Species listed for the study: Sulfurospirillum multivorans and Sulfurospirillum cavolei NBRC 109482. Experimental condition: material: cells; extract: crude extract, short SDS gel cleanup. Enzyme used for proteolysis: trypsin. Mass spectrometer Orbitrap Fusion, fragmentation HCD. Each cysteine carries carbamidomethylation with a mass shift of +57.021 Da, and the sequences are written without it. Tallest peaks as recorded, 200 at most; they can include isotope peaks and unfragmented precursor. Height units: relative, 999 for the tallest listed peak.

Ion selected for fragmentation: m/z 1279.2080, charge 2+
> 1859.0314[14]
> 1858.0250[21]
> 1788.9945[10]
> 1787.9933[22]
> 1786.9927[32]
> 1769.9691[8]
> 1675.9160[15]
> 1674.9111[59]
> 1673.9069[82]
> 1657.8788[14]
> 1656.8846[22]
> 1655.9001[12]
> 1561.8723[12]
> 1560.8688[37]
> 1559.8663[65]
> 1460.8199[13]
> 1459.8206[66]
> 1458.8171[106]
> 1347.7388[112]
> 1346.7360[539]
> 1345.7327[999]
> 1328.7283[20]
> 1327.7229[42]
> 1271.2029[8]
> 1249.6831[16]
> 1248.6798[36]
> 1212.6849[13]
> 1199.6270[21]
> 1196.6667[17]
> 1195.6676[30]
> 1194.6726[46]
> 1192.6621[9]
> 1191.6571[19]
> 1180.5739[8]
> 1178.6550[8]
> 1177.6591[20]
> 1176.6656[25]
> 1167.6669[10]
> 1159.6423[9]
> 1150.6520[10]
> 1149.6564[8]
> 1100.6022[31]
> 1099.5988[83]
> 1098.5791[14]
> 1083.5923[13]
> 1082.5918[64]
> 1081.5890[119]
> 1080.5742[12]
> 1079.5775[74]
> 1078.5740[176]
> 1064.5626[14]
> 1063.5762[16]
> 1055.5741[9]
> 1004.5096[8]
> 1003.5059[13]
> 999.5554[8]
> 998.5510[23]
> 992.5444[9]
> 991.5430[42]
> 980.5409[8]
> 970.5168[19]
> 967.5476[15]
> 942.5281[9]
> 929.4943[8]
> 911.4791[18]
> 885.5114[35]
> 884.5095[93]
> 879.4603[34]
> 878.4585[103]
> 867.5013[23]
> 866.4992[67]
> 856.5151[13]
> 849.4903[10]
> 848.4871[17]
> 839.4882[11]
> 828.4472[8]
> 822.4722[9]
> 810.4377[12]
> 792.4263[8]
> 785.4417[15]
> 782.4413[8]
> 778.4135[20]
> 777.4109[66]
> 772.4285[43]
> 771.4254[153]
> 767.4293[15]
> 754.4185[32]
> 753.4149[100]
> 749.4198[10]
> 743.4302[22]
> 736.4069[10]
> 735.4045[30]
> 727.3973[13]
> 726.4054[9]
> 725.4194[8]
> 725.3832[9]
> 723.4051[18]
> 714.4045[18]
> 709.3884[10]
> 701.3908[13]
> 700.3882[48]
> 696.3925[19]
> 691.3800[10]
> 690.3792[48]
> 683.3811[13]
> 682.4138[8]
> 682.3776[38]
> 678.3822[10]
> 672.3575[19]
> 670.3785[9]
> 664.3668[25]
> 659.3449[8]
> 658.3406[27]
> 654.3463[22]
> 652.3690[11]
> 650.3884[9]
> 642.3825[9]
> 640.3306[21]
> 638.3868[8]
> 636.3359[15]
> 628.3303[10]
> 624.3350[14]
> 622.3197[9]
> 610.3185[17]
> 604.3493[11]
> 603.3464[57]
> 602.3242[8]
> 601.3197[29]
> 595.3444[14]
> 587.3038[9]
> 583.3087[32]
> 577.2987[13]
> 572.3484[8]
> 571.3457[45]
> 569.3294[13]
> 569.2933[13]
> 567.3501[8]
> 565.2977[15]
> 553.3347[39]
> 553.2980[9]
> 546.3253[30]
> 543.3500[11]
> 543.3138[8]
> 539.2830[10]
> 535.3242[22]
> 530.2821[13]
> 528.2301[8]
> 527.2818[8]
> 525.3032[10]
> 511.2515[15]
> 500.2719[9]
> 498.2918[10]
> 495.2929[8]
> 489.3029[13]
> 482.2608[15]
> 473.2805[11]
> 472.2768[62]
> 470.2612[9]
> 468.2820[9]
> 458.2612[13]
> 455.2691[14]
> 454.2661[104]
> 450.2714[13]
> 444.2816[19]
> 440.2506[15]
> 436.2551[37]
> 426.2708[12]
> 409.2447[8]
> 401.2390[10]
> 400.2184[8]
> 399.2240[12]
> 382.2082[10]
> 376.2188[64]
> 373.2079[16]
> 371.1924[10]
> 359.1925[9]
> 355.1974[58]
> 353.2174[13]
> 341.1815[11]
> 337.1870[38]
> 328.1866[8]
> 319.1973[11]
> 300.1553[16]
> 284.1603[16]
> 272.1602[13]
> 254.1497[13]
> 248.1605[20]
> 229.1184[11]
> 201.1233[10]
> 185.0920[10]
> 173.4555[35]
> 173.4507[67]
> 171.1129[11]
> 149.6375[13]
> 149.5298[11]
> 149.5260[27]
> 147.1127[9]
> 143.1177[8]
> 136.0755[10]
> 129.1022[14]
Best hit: GITTVVEALNTIPGISITSSGGLGATK
How sure: near certain, 99%
Close rivals: none in contention
Monoisotopic mass: 2556.4010 Da
Error: +0.2 ppm
Explained intensity: 78%
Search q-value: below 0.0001
Protein: Outer membrane receptor (SMUL_2085, A0AA86AM44)
Organism: Sulfurospirillum multivorans
Fragment ions: 129.1022 is y1-H2O+, 143.1177 is a2+, 147.1127 is y1+, 171.1129 is b2+, 201.1233 is int. TV, 229.1184 is int. VE, 248.1605 is y2+, 254.1497 is b3-H2O+, 272.1602 is b3+, 300.1553 is int. VEA, 319.1973 is y3+, 328.1866 is int. VVE, 355.1974 is b4-H2O+, 359.1925 is y4-NH3+, 373.2079 is b4+, 376.2188 is y4+, 399.2240 is int. VVEA, 400.2184 is int. ALNT, 401.2390 is int. TTVV, 444.2816 is a5+, 454.2661 is b5-H2O+, 455.2691 is b5-H2O+ M+1, 468.2820 is int. PGISI, 472.2768 is b5+, 473.2805 is b5+ M+1, 489.3029 is y5+, 543.3500 is a6+, 546.3253 is y6+, 553.3347 is b6-H2O+, 569.3294 is int. PGISIT, 571.3457 is b6+, 572.3484 is b6+ M+1, 603.3464 is y7+, 604.3493 is y7+ M+1, 664.3668 is y15-H2O++, 682.3776 is b7-H2O+, 683.3811 is b7-H2O+ M+1, 690.3792 is y8+, 691.3800 is y8+ M+1, 700.3882 is b7+, 701.3908 is b7+ M+1, 743.4302 is a8+, 753.4149 is b8-H2O+, 754.4185 is b8-H2O+ M+1, 771.4254 is b8+, 772.4285 is b8+ M+1, 777.4109 is y9+, 778.4135 is y9+ M+1, 828.4472 is y18-H2O++, 856.5151 is a9+, 866.4992 is b9-H2O+, 867.5013 is b9-H2O+ M+1, 878.4585 is y10+, 879.4603 is y10+ M+1, 884.5095 is b9+, 885.5114 is b9+ M+1, 980.5409 is b10-H2O+, 991.5430 is y11+, 992.5444 is y11+ M+1, 998.5510 is b10+, 999.5554 is b10+ M+1, 1078.5740 is y12+, 1079.5775 is y12+ M+1, 1080.5742 is y12+ M+2, 1081.5890 is b11-H2O+, 1082.5918 is b11-H2O+ M+1, 1083.5923 is b11-H2O+ M+2, 1099.5988 is b11+, 1100.6022 is b11+ M+1, 1191.6571 is y13+, 1192.6621 is y13+ M+1, 1194.6726 is b12-H2O+, 1195.6676 is b12-H2O+ M+1, 1196.6667 is b12-H2O+ M+2, 1212.6849 is b12+, 1248.6798 is y14+, 1249.6831 is y14+ M+1, 1327.7229 is y15-H2O+, 1328.7283 is y15-H2O+ M+1, 1345.7327 is y15+, 1346.7360 is y15+ M+1, 1347.7388 is y15+ M+2, 1458.8171 is y16+, 1459.8206 is y16+ M+1, 1460.8199 is y16+ M+2, 1559.8663 is y17+, 1560.8688 is y17+ M+1, 1561.8723 is y17+ M+2, 1655.9001 is y18-H2O+, 1656.8846 is y18-NH3+, 1657.8788 is y18-NH3+ M+1, 1673.9069 is y18+, 1674.9111 is y18+ M+1, 1675.9160 is y18+ M+2, 1769.9691 is y19-NH3+, 1786.9927 is y19+, 1787.9933 is y19+ M+1, 1788.9945 is y19+ M+2, 1858.0250 is y20+, 1859.0314 is y20+ M+1